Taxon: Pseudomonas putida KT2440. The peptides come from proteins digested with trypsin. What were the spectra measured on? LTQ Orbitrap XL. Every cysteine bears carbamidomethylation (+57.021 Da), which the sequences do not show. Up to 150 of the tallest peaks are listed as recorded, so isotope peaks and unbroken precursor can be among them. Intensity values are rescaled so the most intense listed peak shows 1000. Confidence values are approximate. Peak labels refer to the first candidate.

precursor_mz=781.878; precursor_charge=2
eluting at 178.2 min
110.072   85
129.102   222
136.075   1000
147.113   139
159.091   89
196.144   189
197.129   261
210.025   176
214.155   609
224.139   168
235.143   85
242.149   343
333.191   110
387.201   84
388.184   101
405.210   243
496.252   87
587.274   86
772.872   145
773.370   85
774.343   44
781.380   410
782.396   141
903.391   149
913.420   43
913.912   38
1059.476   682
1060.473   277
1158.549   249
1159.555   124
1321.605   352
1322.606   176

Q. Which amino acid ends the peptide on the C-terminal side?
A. K = lysine.

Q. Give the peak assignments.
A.
* 147.113 = y1 +K
* 333.191 = y2 +W
* 496.252 = y3 +Y
* 774.343 = y5 +YD
* 903.391 = y6 +E
* 1059.476 = y8 +GV
* 1158.549 = y9 +V
* 1321.605 = y10 +Y
* 242.149 = b2 +QL
* 405.210 = b3 +Y
* 129.102 = y1-H2O
* 224.139 = b2-H2O
* 387.201 = b3-H2O
* 388.184 = b3-NH3
* 214.155 = a2
* 772.872 = p-H2O++
* 136.075 = imm. Y
* 159.091 = imm. W
* 773.370 = p-H2O++ isotope
* 1060.473 = y8 isotope
* 1159.555 = y9 isotope
* 1322.606 = y10 isotope

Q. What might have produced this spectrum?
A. QLYVGVEYDYWK (99%)